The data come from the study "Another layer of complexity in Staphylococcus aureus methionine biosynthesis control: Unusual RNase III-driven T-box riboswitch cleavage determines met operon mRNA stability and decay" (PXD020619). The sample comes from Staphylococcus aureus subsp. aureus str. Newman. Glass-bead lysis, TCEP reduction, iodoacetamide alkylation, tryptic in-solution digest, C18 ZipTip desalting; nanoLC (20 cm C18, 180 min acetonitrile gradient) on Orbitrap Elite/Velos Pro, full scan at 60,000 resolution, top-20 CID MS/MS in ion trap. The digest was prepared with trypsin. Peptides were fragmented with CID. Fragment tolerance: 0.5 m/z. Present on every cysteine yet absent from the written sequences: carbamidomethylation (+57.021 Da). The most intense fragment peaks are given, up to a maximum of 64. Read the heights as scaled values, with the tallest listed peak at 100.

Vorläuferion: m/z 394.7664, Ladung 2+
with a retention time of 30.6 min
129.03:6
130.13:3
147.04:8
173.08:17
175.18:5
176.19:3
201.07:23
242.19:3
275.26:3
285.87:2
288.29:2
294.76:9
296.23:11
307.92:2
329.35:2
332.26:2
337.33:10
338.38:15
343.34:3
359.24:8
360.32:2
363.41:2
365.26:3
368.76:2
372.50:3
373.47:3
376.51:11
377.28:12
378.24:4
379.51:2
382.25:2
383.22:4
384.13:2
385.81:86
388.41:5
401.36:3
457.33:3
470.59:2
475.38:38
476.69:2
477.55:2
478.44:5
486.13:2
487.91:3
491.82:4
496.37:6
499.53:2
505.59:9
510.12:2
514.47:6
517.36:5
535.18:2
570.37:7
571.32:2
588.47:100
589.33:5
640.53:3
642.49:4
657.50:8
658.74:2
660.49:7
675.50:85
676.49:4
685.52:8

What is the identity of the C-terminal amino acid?
Lysine [K].

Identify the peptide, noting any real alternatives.
ISLSIKK
Estimated confidence: 0.99

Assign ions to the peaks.
147.04 [y1]; 173.08 [a2]; 201.07 [b2]; 275.26 [y2]; 294.76 [y5²⁺]; 296.23 [b3-H2O]; 338.38 [y6²⁺]; 383.22 [b4-H2O]; 385.81 [prec-H2O²⁺]; 388.41 [y3]; 401.36 [b4]; 457.33 [y4-H2O]; 475.38 [y4]; 496.37 [b5-H2O]; 514.47 [b5]; 570.37 [y5-H2O]; 571.32 [y5-H2O 13C]; 588.47 [y5]; 589.33 [y5 13C]; 642.49 [b6]; 657.50 [y6-H2O]; 675.50 [y6]; 676.49 [y6 13C]

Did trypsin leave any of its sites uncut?
After K6; 1 in total.

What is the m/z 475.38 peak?
Ion y4 is the peak at m/z 475.38: the last 4 residues (SIKK), charge 1+.

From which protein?
Polyribonucleotide nucleotidyltransferase (NWMN_0470, A0A0H3K746), residues 69 to 75.